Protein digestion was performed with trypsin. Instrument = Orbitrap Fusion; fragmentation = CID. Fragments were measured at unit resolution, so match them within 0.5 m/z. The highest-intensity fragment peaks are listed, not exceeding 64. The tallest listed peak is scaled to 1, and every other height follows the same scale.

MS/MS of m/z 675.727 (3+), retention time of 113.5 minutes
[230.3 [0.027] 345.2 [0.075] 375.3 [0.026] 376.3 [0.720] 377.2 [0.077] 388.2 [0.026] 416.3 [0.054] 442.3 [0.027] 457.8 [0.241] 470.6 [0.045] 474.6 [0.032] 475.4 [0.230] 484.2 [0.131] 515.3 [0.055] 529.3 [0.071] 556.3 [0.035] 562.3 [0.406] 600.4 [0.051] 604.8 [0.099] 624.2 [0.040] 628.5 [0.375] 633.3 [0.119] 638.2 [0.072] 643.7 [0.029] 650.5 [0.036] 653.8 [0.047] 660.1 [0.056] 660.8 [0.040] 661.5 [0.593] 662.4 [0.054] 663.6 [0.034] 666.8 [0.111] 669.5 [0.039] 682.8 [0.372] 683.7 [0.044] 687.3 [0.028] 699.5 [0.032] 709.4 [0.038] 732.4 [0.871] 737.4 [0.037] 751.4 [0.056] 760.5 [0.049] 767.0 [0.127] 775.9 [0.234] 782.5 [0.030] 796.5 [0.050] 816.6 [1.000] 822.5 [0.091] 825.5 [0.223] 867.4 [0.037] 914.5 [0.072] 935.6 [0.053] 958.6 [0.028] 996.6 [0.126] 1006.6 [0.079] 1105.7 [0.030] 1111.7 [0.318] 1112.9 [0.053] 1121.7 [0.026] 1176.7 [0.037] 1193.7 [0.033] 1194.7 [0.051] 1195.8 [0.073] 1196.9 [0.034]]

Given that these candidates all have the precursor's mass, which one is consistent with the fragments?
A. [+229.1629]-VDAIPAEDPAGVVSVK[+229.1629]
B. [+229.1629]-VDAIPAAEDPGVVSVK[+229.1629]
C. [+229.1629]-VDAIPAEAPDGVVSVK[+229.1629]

Pick B, [+229.1629]-VDAIPAAEDPGVVSVK[+229.1629]. Tally of matched b and y ions: 10 for A, 15 for B and 11 for C.

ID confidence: very high, 99%
Peak annotations:
  816.6 b15-H2O(2+)
  732.4 b13(2+)
  376.3 y1
  661.5 y4
  562.3 y3
  628.5 b4
  682.8 b12(2+)
  1111.7 b9
  457.8 y7(2+)
  775.9 b14(2+)
  475.4 y2
  825.5 b15(2+)
  767.0 b14-H2O(2+)
  996.6 b8
  633.3 b11(2+)
  604.8 b10(2+)
  377.2 y1 isotope
  662.4 y4 isotope
  416.3 a2
  796.5 b6
  760.5 y5
  556.3 b9(2+)
  699.5 y12(2+)